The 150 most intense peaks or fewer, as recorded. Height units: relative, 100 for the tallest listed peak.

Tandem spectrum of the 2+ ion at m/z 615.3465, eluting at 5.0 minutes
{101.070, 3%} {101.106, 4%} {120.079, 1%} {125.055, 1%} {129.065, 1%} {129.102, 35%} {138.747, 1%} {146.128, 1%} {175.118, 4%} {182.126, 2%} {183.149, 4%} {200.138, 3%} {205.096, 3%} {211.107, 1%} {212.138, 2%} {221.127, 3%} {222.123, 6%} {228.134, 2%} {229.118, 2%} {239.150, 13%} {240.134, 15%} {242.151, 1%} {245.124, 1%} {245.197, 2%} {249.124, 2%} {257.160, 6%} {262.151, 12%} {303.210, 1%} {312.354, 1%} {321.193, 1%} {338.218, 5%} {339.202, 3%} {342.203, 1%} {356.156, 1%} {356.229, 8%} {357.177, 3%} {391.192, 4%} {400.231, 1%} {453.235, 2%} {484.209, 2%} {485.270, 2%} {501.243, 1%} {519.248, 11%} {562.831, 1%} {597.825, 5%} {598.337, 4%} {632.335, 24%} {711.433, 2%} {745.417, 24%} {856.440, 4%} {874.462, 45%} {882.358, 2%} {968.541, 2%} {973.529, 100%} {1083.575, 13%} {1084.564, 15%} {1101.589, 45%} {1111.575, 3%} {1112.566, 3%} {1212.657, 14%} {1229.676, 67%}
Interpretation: KQVEEAERLK (confidence 0.99)
Elemental formula: C52H92N16O18 | Precursor error: +0.7 ppm | Cleavages seen: 5 of 9 | Precursor neutral mass: 1228.678 Da | Order not fixed by the main ion series: E5-L9
Marked peaks: y8 (973.529), precursor (1229.676), y7 (874.462), y9 (1101.589), y1-H2O (129.102), y6 (745.417), y9-NH3 (1084.564), b2-NH3 (240.134), b2-H2O (239.150), b9 (1083.575), b3 (356.229), b2 (257.160), b3-H2O (338.218), a1 (101.106), Q immonium (101.070), int(QVE) (357.177), int(QV-CO) (200.138), b3-NH3 (339.202), int(QV) (228.134), b4 (485.270), int(VE) (229.118), int(VE-H2O) (211.107)

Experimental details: Cell lysate digested and fractionated offline (about 48 fractions); fractions analysed by LC-MS/MS on an Orbitrap Fusion Lumos, processed with MaxQuant. Proteins were subjected to digestion with trypsin. For these measurements the instrument was Orbitrap Fusion Lumos.